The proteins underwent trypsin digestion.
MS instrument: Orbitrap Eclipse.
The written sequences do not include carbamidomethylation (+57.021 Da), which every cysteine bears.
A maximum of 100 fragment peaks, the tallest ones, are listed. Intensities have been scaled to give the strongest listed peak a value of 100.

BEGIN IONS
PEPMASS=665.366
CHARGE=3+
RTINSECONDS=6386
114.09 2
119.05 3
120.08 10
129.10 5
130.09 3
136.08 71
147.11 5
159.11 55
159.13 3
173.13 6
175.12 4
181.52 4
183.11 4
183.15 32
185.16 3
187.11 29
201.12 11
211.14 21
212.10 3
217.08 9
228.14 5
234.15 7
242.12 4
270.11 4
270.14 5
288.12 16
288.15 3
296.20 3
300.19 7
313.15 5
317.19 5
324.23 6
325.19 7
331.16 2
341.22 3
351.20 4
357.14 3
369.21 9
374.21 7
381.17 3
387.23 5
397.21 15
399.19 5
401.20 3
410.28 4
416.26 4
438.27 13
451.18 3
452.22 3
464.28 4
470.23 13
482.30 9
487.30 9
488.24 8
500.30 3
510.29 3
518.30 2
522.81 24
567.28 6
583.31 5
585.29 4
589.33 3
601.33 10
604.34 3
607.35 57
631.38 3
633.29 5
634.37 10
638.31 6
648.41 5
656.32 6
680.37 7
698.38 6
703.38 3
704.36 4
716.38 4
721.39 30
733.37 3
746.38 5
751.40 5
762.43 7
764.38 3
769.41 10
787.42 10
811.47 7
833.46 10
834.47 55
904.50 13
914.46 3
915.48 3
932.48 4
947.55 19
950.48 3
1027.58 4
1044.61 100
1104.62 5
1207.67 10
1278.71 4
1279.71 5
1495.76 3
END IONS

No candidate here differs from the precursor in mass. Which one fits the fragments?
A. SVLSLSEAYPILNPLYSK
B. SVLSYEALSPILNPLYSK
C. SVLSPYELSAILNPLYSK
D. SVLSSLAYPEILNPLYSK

The peptide is SVLSLSEAYPILNPLYSK (A). Series b and y, matched ions: 21 for A, 15 for B, 12 for C and 12 for D.

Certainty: firm, 99%
Interpreted peaks:
y9+ 1044.61
Y immonium 136.08
y5+ 607.35
a2+ 159.11
y7+ 834.47
int PI-CO 183.15
y6+ 721.39
b2+ 187.11
y9++ 522.81
int PI 211.14
y8+ 947.55
int SEA 288.12
y3+ 397.21
int PILN 438.27
y16++ 904.50
int LS 201.12
y10+ 1207.67
b8+ 787.42
b8-H2O+ 769.41
b4-H2O+ 369.21
int SE 217.08
b5-H2O+ 482.30
y2+ 234.15
int LNP 325.19
int YPI 374.21
b3+ 300.19
b7-H2O+ 698.38
int LS-CO 173.13
int PIL 324.23
b4+ 387.23
int LN 228.14
y1+ 147.11
y1-H2O+ 129.10
int PILNPL 648.41
y11+ 13C 1279.71
int SEA-H2O 270.11
b7+ 716.38
y9-NH3+ 1027.58
y6-NH3+ 704.36
int LS-H2O 183.11
b9-H2O+ 932.48
y11+ 1278.71
int SEAY 451.18
y6-H2O+ 703.38
int LSEA 401.20
b5+ 500.30
b9+ 950.48
y10++ 604.34
y1-NH3+ 130.09
int NP 212.10
int ILN 341.22
y4+ 510.29
Looks chimeric with: SATALGDGAFSLAAQFAVAAR, 3+, precursor 665.68. Ions: y1+ 175.12, y3+ 317.19, b4+ 331.16, y5+ 487.30, y6+ 634.37, y7+ 762.43, y8+ 833.46, y11+ 1104.62